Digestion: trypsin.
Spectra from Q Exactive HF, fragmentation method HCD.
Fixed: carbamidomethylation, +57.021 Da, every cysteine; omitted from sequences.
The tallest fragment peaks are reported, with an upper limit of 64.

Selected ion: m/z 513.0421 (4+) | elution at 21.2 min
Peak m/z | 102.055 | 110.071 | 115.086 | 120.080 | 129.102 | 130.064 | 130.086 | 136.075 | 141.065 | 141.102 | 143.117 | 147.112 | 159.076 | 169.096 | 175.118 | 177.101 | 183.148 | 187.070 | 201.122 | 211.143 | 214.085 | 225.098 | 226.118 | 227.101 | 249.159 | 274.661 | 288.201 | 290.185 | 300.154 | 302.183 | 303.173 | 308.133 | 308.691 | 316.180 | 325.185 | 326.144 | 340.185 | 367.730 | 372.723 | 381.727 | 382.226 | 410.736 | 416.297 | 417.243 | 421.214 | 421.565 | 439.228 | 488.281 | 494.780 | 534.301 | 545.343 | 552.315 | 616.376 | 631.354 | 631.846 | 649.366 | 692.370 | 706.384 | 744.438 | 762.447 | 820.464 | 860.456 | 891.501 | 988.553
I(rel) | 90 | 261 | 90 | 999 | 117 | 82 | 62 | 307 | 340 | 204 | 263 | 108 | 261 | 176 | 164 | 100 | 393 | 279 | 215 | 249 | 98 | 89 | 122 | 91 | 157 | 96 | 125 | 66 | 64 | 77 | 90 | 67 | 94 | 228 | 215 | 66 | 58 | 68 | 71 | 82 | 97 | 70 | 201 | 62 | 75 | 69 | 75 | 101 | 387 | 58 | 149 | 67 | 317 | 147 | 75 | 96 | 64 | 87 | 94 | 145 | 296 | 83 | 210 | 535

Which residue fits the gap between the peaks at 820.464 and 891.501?
Difference 71.037, in line with alanine (A) (residue mass 71.037).

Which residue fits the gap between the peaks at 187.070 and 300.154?
Peak-to-peak difference 113.084; matches leucine or isoleucine (L/I), residue mass 113.084.

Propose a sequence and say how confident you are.
ADLPLLSHTLPAGFAELRK, 0.99

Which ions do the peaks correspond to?
y1 147.112 | y3 416.297 | y4 545.343 | y5 616.376 | y5++ 308.691 | y6++ 382.226 | y7 820.464 | y7++ 410.736 | y8 891.501 | y9 988.553 | y9++ 494.780 | b2 187.070 | b3 300.154 | y1-H2O 129.102 | y1-NH3 130.086 | a2 159.076 | internal PA-CO 141.102 | internal PA 169.096 | internal LP-CO 183.148 | internal LS 201.122 | internal LP 211.143 | internal SH 225.098 | internal PAG 226.118 | internal SHT-H2O 308.133 | internal SHT 326.144 | internal LSHT 439.228 | internal PLLSHT 649.366 | imm. E 102.055 | imm. H 110.071 | imm. F 120.080

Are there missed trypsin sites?
Yes, 1; the enzyme did not cut after R18.

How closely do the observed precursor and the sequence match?
Calculated m/z 513.0427 implies an error of -1.3 ppm.

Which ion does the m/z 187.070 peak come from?
That's b2 at m/z 187.070, in other words the first 2 residues (AD), charge 1+.